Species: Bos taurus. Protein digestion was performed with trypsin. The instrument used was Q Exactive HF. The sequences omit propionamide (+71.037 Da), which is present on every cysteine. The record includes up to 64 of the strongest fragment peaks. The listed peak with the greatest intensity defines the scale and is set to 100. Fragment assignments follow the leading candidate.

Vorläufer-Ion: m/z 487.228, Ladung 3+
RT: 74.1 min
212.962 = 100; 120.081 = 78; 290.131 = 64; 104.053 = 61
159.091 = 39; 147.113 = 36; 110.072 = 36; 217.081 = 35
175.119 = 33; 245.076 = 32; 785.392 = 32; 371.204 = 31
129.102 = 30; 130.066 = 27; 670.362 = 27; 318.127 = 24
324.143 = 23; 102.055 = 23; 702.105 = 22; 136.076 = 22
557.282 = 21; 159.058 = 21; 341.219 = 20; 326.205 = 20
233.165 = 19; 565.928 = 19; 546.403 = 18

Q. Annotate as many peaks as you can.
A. y1 +K 147.11; y3 +HS 371.20; y4 +W 557.28; y5 +L 670.36; y6 +D 785.39; b2 +MW 318.13; y1-H2O 129.10; a2 290.13; internal DE-CO 217.08; internal DE 245.08; internal WH 324.14; imm(E) 102.06; imm(M) 104.05; imm(H) 110.07; imm(W) 159.09

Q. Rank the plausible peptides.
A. MWDELDLWHSK
Confidence in the match: 99%

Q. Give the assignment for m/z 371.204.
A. It is y3 at m/z 371.204: the last 3 residues (HSK), charge 1+.

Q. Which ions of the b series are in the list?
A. b2.